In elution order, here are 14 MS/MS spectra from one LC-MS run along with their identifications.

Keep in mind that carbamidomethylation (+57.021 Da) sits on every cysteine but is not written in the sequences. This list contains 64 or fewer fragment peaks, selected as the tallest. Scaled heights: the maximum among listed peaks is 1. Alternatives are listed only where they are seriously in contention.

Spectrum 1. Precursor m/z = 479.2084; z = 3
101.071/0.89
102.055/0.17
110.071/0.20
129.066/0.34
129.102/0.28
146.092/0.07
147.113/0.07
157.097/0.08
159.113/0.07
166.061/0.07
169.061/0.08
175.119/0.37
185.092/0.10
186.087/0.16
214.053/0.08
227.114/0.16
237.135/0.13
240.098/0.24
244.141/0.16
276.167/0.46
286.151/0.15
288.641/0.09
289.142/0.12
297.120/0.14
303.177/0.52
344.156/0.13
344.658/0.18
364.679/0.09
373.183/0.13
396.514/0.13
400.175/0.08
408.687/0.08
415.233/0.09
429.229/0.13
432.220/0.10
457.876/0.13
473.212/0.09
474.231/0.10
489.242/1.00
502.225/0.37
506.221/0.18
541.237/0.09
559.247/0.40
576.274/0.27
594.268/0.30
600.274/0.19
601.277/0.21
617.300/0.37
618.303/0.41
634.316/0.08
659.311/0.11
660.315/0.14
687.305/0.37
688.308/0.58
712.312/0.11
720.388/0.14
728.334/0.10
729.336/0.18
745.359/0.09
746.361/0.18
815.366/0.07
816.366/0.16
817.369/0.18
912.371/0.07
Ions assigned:
175.119 y1
276.167 y2
506.221 y4
634.316 y5
594.268 y10(2+)
396.514 y10(3+)
373.183 y3-H2O
185.092 b2-CH4SO
457.876 p-CH4SO(3+)
102.055 immonium E
110.071 immonium H
Interpretation: TM(+15.99)HDETAKDDTR [90%]
Monoisotopic mass: 1434.6045 Da
Mass error: -0.8 ppm
Backbone bonds with an ion: 5 of 11
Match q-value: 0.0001
Neutral mass: 1434.603 Da

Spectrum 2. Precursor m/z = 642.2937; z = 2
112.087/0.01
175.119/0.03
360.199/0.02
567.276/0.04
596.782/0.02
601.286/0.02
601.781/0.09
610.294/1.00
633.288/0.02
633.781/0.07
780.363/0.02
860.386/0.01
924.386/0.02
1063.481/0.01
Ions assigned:
175.119 y1
360.199 y3
780.363 y7
924.386 b8
1063.481 y10-CH4SO
860.386 b8-CH4SO
610.294 p-CH4SO(2+)
633.288 p-H2O(2+)
633.781 p-NH3(2+)
112.087 immonium R-NH3
Interpretation: RAM(+15.99)EYGAENAR [90%]
Monoisotopic mass: 1282.5724 Da
Mass error: +0.3 ppm
Backbone bonds with an ion: 3 of 10
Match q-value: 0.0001
Neutral mass: 1282.573 Da

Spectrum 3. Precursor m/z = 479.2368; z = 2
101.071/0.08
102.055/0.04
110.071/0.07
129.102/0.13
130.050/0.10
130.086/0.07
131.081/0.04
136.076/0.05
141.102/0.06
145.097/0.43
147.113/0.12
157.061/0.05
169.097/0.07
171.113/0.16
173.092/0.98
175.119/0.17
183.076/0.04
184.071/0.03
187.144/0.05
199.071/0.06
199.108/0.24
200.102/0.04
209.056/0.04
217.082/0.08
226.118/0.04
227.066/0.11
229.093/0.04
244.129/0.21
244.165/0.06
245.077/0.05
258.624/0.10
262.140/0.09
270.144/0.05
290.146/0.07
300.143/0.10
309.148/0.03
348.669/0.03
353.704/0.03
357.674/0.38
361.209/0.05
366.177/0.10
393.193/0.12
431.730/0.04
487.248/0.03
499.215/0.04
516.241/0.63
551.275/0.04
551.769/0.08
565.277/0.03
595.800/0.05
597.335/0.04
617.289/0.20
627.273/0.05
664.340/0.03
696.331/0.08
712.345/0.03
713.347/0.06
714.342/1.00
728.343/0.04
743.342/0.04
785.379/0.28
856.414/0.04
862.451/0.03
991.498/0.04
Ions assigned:
175.119 y1
290.146 y2
516.241 y4
258.624 y4(2+)
617.289 y5
309.148 y5(2+)
714.342 y6
357.674 y6(2+)
785.379 y7
393.193 y7(2+)
856.414 y8
173.092 b2
244.129 b3
499.215 y4-NH3
300.143 y5-H2O(2+)
696.331 y6-H2O
348.669 y6-H2O(2+)
226.118 b3-H2O
145.097 a2
141.102 AP-CO internal
169.097 AP internal
171.113 PT-CO internal
199.108 PT internal
217.082 ED-CO internal
227.066 ED-H2O internal
245.077 ED internal
270.144 APT internal
102.055 immonium E
Interpretation: TAAPTPEDR [99%]
Monoisotopic mass: 956.4563 Da
Mass error: +2.8 ppm
Backbone bonds with an ion: 7 of 8
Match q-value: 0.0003
Organism: Streptomyces albidoflavus
Neutral mass: 956.459 Da

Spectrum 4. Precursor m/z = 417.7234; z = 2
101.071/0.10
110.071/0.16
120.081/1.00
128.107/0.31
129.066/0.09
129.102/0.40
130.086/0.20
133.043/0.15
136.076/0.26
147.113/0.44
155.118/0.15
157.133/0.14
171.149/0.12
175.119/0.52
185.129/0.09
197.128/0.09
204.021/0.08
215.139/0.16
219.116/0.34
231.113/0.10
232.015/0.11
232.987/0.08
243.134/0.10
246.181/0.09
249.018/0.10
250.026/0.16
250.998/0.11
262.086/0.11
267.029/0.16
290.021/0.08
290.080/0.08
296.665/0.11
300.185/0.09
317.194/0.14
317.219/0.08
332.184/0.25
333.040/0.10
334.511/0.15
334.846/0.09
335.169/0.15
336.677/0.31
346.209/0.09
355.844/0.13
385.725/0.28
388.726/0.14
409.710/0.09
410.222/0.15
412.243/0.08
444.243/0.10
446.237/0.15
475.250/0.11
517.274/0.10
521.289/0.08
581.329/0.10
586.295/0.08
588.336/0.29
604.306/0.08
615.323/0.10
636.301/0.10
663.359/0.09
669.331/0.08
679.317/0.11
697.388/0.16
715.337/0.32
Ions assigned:
147.113 y1
346.209 y3
475.250 y4
588.336 y5
129.102 y1-H2O
130.086 y1-NH3
219.116 a2
385.725 p-CH4SO(2+)
101.071 immonium Q
Interpretation: M(+15.99)VLEAQK [90%]
Monoisotopic mass: 833.4317 Da
Mass error: +0.7 ppm
Backbone bonds with an ion: 4 of 6
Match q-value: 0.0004
Neutral mass: 833.432 Da

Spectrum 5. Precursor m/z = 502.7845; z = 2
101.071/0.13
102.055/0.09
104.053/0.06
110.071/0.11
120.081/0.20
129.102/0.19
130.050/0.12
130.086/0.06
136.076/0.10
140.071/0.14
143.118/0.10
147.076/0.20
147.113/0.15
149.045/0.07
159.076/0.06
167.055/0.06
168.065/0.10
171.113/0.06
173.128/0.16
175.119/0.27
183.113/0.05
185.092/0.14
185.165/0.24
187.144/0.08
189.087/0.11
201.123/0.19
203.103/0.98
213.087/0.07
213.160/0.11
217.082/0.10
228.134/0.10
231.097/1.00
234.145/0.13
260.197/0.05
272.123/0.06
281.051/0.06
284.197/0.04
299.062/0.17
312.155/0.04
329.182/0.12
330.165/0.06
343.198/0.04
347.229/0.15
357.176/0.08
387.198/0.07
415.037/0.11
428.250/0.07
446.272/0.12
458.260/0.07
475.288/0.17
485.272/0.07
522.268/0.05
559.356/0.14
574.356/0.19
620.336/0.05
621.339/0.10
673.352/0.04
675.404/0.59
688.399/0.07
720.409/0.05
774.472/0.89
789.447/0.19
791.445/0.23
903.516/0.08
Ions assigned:
147.113 y1
234.145 y2
347.229 y3
475.288 y4
574.356 y5
675.404 y6
774.472 y7
903.516 y8
231.097 b2
330.165 b3
129.102 y1-H2O
130.086 y1-NH3
458.260 y4-NH3
213.087 b2-H2O
312.155 b3-H2O
203.103 a2
173.128 VT-CO internal
183.113 VT-H2O internal
201.123 VT internal
228.134 VQ internal
329.182 TVQ internal
428.250 VTVQ internal
101.071 immonium Q
102.055 immonium E
Interpretation: TEVTVQLSK [99%]
Monoisotopic mass: 1003.5550 Da
Mass error: -0.5 ppm
Backbone bonds with an ion: 8 of 8
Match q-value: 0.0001
Neutral mass: 1003.554 Da

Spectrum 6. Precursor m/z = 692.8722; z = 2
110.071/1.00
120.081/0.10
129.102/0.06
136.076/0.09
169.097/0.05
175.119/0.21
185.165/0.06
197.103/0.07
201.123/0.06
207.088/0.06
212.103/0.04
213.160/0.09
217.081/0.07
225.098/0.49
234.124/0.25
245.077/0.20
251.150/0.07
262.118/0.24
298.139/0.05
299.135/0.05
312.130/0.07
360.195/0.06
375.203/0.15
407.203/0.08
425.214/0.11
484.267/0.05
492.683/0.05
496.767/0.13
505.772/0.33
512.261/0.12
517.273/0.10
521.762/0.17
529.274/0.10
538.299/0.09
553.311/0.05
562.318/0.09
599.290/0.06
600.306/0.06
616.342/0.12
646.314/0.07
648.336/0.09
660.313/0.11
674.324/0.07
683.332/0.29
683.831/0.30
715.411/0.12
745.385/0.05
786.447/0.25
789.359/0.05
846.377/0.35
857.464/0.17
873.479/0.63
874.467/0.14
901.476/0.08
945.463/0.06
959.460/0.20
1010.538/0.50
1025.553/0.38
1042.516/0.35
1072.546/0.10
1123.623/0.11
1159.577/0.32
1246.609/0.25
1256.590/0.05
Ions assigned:
175.119 y1
517.273 y5
616.342 y6
715.411 y7
786.447 y8
873.479 y9
1010.538 y10
505.772 y10(2+)
1123.623 y11
562.318 y11(2+)
262.118 b2
375.203 b3
512.261 b4
599.290 b5
496.767 y10-H2O(2+)
553.311 y11-H2O(2+)
234.124 a2
484.267 a4
251.150 LH internal
110.071 immonium H
120.081 immonium F
Interpretation: NFLHSAVVSGPTR [99%]
Monoisotopic mass: 1383.7259 Da
Mass error: +2.9 ppm
Backbone bonds with an ion: 8 of 12
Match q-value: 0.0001
Organism: Streptomyces albidoflavus
Neutral mass: 1383.730 Da
Probably co-isolated: HSSLLGEMPQER/2 at m/z 692.34, with b2 225.098, b3 312.130, b4 425.214, y4 529.274, b5 538.299, y5 660.313, y6 789.359, y7 846.377, y8 959.460, y9 1072.546, y10 1159.577, y11 1246.609

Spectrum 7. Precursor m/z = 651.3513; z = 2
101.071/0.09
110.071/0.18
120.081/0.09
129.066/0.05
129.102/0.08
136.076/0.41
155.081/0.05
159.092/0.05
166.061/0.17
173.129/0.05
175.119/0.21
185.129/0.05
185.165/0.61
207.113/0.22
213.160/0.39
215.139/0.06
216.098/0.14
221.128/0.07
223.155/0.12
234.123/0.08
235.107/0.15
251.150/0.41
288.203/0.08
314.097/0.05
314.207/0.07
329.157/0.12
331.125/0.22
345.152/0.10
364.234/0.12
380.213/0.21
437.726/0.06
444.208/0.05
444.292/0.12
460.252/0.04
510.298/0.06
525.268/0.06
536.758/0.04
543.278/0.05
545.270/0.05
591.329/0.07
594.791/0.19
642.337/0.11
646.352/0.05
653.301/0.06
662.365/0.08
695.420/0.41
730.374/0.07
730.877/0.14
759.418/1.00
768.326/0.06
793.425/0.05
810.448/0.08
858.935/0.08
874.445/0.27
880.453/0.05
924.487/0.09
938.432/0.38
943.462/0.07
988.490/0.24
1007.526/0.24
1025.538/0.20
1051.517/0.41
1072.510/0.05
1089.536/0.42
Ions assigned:
175.119 y1
288.203 y2
444.292 y4
591.329 y5
662.365 y6
759.418 y7
380.213 y7(2+)
874.445 y8
437.726 y8(2+)
988.490 y9
1089.536 y10
545.270 y10(2+)
213.160 b2
314.207 b3
543.278 b5
695.420 y7-CH4SO
810.448 y8-CH4SO
924.487 y9-CH4SO
1025.538 y10-CH4SO
1072.510 y10-NH3
536.758 y10-NH3(2+)
525.268 b5-H2O
185.165 a2
642.337 p-H2O(2+)
215.139 LT internal
216.098 TN internal
331.125 TND internal
444.208 LTND internal
Interpretation: VLTNDPAM(+15.99)GVLR [90%]
Monoisotopic mass: 1300.6809 Da
Mass error: +5.5 ppm
Backbone bonds with an ion: 9 of 11
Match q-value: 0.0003
Organism: Streptomyces albidoflavus
Neutral mass: 1300.688 Da

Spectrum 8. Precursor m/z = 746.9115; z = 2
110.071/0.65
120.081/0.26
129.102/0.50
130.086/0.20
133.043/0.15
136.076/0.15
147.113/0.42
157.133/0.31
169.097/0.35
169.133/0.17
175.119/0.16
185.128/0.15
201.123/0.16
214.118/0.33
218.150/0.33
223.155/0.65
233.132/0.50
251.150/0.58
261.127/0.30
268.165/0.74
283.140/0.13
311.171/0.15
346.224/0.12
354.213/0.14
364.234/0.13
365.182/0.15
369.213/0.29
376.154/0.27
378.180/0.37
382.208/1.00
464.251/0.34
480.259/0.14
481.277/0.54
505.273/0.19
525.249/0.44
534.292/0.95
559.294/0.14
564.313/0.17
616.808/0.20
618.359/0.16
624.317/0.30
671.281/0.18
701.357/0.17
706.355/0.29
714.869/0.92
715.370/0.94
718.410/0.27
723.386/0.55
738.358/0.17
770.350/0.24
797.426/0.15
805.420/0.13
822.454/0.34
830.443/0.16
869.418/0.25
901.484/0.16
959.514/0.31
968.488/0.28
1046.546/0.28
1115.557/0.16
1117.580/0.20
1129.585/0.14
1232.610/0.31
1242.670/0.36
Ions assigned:
147.113 y1
830.443 y7
1129.585 y10
1242.670 y11
251.150 b2
364.234 b3
564.313 b5
129.102 y1-H2O
130.086 y1-NH3
346.224 b3-H2O
223.155 a2
110.071 immonium H
Interpretation: HIIEAVVDLQNNK [90%]
Monoisotopic mass: 1491.8045 Da
Mass error: +2.6 ppm
Backbone bonds with an ion: 5 of 12
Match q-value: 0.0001
Neutral mass: 1491.808 Da
Probably co-isolated: M(+15.99)LDASHVVVFCAK/2 at m/z 746.87, with y2 218.150, b2 261.127, b3 376.154, y3 378.180, y4 525.249, y5 624.317, b6 671.281, y6 723.386, b7 770.350, y7 822.454, b8 869.418, y8 959.514, b9 968.488, y9 1046.546, b10 1115.557, y10 1117.580, y11 1232.610

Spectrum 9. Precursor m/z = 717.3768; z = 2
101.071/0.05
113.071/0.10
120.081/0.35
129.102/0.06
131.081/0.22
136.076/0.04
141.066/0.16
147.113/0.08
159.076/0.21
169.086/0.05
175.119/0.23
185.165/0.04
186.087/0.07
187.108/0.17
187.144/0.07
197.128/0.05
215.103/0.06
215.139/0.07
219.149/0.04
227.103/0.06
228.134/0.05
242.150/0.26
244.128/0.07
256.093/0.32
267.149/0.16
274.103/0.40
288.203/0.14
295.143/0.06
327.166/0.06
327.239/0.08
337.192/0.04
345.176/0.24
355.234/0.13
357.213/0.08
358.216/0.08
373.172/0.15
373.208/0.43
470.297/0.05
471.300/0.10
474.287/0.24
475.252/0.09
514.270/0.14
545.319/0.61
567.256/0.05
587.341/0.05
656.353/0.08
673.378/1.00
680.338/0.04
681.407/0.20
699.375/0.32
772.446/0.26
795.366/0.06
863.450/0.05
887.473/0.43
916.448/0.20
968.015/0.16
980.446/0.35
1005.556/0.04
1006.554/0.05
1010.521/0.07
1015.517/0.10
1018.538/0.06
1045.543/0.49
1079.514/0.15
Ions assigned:
175.119 y1
567.256 y5
680.338 y6
795.366 y7
980.446 y9
1079.514 y10
242.150 b3
355.234 b4
916.448 y9-CH4SO
1015.517 y10-CH4SO
101.071 a2
327.239 a4
Interpretation: AGLLVGQDLSASM(+15.99)R [90%]
Monoisotopic mass: 1432.7344 Da
Mass error: +3.2 ppm
Backbone bonds with an ion: 7 of 13
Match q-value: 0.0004
Neutral mass: 1432.739 Da

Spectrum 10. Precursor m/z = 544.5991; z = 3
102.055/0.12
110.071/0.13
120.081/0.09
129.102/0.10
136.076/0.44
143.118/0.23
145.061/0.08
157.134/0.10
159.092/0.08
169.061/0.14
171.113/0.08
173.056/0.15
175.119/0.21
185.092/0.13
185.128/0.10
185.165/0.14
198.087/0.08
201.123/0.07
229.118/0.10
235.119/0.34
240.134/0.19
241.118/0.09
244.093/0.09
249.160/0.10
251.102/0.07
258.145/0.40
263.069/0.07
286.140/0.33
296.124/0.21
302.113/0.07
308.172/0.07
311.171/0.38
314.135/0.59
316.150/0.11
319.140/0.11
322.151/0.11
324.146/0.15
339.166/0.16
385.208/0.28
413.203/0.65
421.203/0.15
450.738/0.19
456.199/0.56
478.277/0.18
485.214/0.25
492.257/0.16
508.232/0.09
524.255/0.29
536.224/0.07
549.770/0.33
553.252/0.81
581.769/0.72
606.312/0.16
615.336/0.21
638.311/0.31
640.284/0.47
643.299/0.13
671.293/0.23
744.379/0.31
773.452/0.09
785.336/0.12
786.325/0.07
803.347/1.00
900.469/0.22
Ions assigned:
175.119 y1
478.277 y4
615.336 y5
308.172 y5(2+)
744.379 y6
900.469 y8
450.738 y8(2+)
524.255 y9(2+)
581.769 y10(2+)
638.311 y11(2+)
244.093 b3
492.257 y9-CH4SO(2+)
549.770 y10-CH4SO(2+)
606.312 y11-CH4SO(2+)
169.061 b2-H2O
339.166 b4-H2O
102.055 a1
286.140 GVE internal
110.071 immonium H
120.081 immonium F
Interpretation: EGGLIDM(+15.99)GVEHGFVR [99%]
Monoisotopic mass: 1630.7773 Da
Mass error: -1.1 ppm
Backbone bonds with an ion: 9 of 14
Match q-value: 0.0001
Organism: Streptomyces albidoflavus
Neutral mass: 1630.775 Da

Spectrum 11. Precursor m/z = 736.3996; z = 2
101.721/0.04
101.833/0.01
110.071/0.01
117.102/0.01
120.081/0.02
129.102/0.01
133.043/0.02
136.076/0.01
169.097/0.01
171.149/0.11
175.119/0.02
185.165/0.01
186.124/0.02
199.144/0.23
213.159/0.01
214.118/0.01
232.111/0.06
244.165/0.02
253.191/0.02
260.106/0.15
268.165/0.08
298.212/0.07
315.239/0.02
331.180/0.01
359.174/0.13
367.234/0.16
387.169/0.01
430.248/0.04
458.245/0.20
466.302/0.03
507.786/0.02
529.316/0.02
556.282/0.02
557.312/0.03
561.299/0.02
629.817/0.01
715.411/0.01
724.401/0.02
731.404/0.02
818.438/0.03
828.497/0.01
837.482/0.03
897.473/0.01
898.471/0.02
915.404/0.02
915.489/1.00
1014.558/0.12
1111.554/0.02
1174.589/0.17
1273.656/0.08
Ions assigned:
175.119 y1
561.299 y5
731.404 y7
818.438 y8
915.489 y9
1014.558 y10
507.786 y10(2+)
1174.589 y11
1273.656 y12
199.144 b2
298.212 b3
458.245 b4
557.312 b5
897.473 y9-H2O
898.471 y9-NH3
171.149 a2
430.248 a4
529.316 a5
232.111 VC-CO internal
260.106 VC internal
359.174 VVC internal
133.043 immonium C(cam)
Interpretation: VVVCVPSGITGVER [99%]
Monoisotopic mass: 1470.7864 Da
Mass error: -1.2 ppm
Backbone bonds with an ion: 8 of 13
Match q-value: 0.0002
Neutral mass: 1470.785 Da

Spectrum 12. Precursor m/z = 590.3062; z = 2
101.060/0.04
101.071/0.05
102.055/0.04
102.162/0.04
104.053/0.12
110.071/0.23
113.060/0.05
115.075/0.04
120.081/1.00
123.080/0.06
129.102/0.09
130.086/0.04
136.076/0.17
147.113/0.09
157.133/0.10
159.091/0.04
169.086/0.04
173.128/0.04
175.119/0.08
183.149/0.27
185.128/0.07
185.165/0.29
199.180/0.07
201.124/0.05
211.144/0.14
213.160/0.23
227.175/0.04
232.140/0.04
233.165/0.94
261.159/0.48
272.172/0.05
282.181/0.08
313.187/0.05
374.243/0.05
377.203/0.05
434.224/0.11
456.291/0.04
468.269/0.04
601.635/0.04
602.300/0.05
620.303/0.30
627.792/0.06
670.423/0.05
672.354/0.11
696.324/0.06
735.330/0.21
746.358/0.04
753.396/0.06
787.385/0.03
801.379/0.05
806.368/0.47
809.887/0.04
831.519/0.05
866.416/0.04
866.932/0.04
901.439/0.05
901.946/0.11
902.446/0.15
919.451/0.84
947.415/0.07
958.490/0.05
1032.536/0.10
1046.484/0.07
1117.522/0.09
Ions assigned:
147.113 y1
377.203 y3
434.224 y4
620.303 y5
735.330 y6
806.368 y7
919.451 y8
1032.536 y9
261.159 b2
374.243 b3
129.102 y1-H2O
130.086 y1-NH3
901.439 y8-H2O
233.165 a2
157.133 LA-CO internal
185.128 LA internal
199.180 LL-CO internal
227.175 LL internal
102.055 immonium E
120.081 immonium F
159.091 immonium W
Interpretation: FLLADWGTEK [99%]
Monoisotopic mass: 1178.5972 Da
Mass error: +0.6 ppm
Backbone bonds with an ion: 8 of 9
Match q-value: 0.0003
Organism: Streptomyces albidoflavus
Neutral mass: 1178.598 Da

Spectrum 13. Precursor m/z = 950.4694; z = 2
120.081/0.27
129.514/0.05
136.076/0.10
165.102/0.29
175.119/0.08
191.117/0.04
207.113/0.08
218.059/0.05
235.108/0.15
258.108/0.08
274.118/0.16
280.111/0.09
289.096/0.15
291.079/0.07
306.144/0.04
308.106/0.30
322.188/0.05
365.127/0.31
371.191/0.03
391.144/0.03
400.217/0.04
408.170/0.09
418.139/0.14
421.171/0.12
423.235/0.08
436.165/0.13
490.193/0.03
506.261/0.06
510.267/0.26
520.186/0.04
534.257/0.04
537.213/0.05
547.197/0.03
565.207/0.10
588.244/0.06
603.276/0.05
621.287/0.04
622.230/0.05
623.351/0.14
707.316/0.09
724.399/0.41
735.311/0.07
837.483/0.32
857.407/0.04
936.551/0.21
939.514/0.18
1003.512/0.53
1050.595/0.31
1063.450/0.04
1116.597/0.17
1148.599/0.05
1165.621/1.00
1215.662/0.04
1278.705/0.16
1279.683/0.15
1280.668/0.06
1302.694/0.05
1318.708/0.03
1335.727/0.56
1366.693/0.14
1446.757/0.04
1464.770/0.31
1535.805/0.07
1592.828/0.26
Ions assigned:
1003.512 y8
1116.597 y9
1366.693 y11
235.108 b2
306.144 b3
421.171 b4
534.257 b5
621.287 b6
939.514 y8-CH4SO
1215.662 y10-CH4SO
1302.694 y11-CH4SO
603.276 b6-H2O
207.113 a2
506.261 a5
136.076 immonium Y
Interpretation: YAADLSYLPLM(+15.99)QELEK [90%]
Monoisotopic mass: 1898.9336 Da
Mass error: -4.9 ppm
Backbone bonds with an ion: 7 of 15
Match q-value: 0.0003
Neutral mass: 1898.924 Da
Probably co-isolated: FCGAEGLNNVITLSTFR/2 at m/z 949.98, with y1 175.119, b2 308.106, y2 322.188, b3 365.127, y3 423.235, b4 436.165, y4 510.267, b5 565.207, b6 622.230, y5 623.351, y6 724.399, b7 735.311, y7 837.483, y8 936.551, y9 1050.595

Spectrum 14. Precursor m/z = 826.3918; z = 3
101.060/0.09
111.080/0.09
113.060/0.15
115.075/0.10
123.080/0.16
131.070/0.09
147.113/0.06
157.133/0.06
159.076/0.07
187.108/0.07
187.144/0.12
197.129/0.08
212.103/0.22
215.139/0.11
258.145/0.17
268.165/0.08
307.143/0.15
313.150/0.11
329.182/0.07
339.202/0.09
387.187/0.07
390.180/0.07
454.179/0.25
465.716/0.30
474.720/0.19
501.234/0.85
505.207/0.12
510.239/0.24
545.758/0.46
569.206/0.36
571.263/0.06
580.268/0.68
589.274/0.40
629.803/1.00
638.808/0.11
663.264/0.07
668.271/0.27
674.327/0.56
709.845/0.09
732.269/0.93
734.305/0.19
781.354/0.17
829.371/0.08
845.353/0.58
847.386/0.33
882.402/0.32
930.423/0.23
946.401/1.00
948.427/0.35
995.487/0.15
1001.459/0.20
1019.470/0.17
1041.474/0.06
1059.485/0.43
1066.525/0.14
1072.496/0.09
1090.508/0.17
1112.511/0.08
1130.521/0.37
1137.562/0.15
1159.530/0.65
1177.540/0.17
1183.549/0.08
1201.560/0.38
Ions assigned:
147.113 y1
307.143 y2
454.179 y3
569.206 y4
732.269 y5
845.353 y6
946.401 y7
1059.485 y8
1130.521 y9
1201.560 y10
159.076 b2
258.145 b3
387.187 b4
663.264 b6
734.305 b7
847.386 b8
948.427 b9
1019.470 b10
1090.508 b11
1177.540 b12
390.180 y3-CH4SO
505.207 y4-CH4SO
668.271 y5-CH4SO
781.354 y6-CH4SO
882.402 y7-CH4SO
995.487 y8-CH4SO
1041.474 y8-H2O
1066.525 y9-CH4SO
1112.511 y9-H2O
1137.562 y10-CH4SO
1183.549 y10-H2O
829.371 b8-H2O
930.423 b9-H2O
1001.459 b10-H2O
1072.496 b11-H2O
1159.530 b12-H2O
187.108 SV internal
187.144 LT-CO internal
197.129 LT-H2O internal
215.139 LT internal
329.182 AASV internal
Interpretation: TGVEM(+15.99)EALTAASVAALTIYDM(+15.99)CK [99%]
Monoisotopic mass: 2476.1536 Da
Mass error: +0.0 ppm
Backbone bonds with an ion: 20 of 22
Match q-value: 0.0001
Neutral mass: 2476.154 Da

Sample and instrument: Enzymatic digestion was performed using trypsin. Mass spectrometer Orbitrap Exploris 480, fragmentation HCD.